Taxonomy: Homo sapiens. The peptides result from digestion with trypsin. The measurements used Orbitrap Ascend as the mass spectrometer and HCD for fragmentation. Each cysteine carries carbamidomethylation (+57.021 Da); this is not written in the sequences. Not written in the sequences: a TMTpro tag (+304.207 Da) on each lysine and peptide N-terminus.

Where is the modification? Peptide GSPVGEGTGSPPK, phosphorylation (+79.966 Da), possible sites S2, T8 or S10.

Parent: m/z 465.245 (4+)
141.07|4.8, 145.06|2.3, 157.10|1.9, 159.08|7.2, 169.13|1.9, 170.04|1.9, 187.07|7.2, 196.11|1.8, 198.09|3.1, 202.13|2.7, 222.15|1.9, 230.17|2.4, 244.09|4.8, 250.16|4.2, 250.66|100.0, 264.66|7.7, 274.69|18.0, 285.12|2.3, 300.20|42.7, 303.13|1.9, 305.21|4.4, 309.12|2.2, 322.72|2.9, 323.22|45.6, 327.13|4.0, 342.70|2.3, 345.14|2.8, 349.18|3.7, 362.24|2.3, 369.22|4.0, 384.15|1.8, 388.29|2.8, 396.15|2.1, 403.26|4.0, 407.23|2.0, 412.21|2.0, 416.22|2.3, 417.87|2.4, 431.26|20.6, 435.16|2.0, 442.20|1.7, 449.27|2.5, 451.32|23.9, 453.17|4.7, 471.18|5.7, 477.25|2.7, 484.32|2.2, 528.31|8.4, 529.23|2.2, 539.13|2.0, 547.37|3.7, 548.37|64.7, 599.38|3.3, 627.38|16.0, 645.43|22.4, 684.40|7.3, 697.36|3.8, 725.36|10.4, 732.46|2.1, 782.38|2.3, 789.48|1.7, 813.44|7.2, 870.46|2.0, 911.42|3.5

GS(ph)PVGEGTGSPPK, with S2 as the site. Take b4+ at 725.36, b5+ at 782.38 and b6+ at 911.42: this evidence fits S2 and not T8. b4+ at 725.36, b5+ at 782.38 and b6+ at 911.42 will fit S2 but will not fit S10.

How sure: very strong
Peaks accounted for: internal GT-H2O = 141.07 | internal GS = 145.06 | internal VG = 157.10 | internal GT = 159.08 | internal GE = 187.07 | internal GEG = 244.09 | y2++ = 274.69 | internal GTGS = 303.13 | whole tag = 305.21 | y3++ = 323.22 | internal GEGT = 345.14 | b1+ = 362.24 | b2-H3PO4+ = 431.26 | y1+ = 451.32 | b3-H3PO4+ = 528.31 | b2+ = 529.23 | y2+ = 548.37 | b4-H3PO4+ = 627.38 | y3+ = 645.43 | b5-H3PO4+ = 684.40 | a4+ = 697.36 | b4+ = 725.36 | y4+ = 732.46 | b5+ = 782.38 | y5+ = 789.48 | b6-H3PO4+ = 813.44 | b7-H3PO4+ = 870.46 | b6+ = 911.42